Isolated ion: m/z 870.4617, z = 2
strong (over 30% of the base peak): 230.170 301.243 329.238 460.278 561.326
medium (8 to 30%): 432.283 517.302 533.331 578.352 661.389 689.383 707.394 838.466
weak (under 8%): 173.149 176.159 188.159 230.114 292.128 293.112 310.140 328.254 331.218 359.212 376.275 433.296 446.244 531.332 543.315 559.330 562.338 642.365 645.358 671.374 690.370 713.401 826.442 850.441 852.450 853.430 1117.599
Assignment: [TMT6plex]-ESLM[Oxidation]ALNSSEGK[TMT6plex]
Confidence in the match: fairly confident
Other contenders: none close
Modifications: a TMT 6/10/11-plex tag on the N-terminus, oxidation on M4 and a TMT 6/10/11-plex tag on K12 | Molecular formula: C67[13C]8H128N16[15N]2O26S | Monoisotopic mass: 1738.9177 Da | Precursor mass error: -5.1 ppm | Share of listed intensity explained: 26% | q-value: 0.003 | Taxon: Mus musculus | Order not fixed by the main ion series: M4-L6, N7-S9
Peak annotations:
- cleaved tag, 230.170
- a1, 331.218
- b1, 359.212
- y1, 376.275
- y2, 433.296
- b2, 446.244
- a3, 531.332
- b3, 559.330
- y3, 562.338
- b4-CH4SO, 642.365
- b5-CH4SO, 713.401
- prec-CH4SO 2+, 838.466
- y6, 850.441
- y9-CH4SO, 1117.599

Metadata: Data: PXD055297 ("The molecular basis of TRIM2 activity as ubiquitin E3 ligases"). Species listed for the study: Homo sapiens and Mus musculus. The sample: method: TMT isobaric labelling, high pH reversed-phase fractionation, nanoLC-MS/MS DDA; fraction: fraction 10. Cleavage enzyme: trypsin. The data were collected using HCD fragmentation.